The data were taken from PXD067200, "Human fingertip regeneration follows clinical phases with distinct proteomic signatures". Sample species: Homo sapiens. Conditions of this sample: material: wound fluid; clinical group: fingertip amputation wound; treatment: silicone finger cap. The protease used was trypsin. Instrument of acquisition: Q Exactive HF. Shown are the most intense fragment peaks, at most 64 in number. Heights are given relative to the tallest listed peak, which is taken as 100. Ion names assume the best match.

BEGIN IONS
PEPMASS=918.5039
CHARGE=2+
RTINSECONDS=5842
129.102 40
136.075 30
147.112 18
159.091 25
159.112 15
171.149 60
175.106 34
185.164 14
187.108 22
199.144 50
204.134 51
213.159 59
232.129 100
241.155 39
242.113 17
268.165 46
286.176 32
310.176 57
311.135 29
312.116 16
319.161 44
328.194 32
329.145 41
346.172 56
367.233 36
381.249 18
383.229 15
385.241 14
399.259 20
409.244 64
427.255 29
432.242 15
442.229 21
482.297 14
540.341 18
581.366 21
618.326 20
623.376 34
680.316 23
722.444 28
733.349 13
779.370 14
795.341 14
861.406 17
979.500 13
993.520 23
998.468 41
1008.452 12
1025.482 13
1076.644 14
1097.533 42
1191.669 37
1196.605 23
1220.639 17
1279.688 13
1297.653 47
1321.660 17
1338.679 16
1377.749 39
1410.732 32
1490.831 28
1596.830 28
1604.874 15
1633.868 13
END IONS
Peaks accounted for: no ion series assigned
Sequence: unassigned
Observed mass: 1834.993 Da